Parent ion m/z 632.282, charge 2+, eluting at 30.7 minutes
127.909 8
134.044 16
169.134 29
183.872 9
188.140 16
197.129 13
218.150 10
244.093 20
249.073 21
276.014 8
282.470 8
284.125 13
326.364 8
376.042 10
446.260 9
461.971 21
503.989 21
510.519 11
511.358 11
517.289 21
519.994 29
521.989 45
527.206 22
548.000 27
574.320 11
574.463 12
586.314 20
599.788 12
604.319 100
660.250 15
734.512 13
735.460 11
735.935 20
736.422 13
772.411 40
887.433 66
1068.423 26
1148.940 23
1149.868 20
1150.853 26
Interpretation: RAAAFSPADQDD, 99%
Mods: none | Calculated mass: 1262.5527 Da | Cleavages seen: 6 of 11 | Protein match: SH3 domain-binding protein 4 (SH3BP4, Q9P0V3) | Taxon: Homo sapiens | Neutral mass: 1262.549 Da
Peak labels:
127.909 8 ?
134.044 16 y1
169.134 29 ?
183.872 9 ?
188.140 16 ?
197.129 13 ?
218.150 10 ?
244.093 20 ?
249.073 21 y2
276.014 8 ?
282.470 8 ?
284.125 13 internal-PAD
326.364 8 ?
376.042 10 ?
446.260 9 ?
461.971 21 ?
503.989 21 ?
510.519 11 ?
511.358 11 ?
517.289 21 b5
519.994 29 ?
521.989 45 ?
527.206 22 ?
548.000 27 ?
574.320 11 ?
574.463 12 ?
586.314 20 b6-H2O
599.788 12 ?
604.319 100 b6
660.250 15 y6
734.512 13 ?
735.460 11 ?
735.935 20 ?
736.422 13 ?
772.411 40 b8
887.433 66 b9
1068.423 26 ?
1148.940 23 ?
1149.868 20 ?
1150.853 26 ?

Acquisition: Sample source (organism): Homo sapiens. The spectra come from peptides that were not subjected to protease digestion.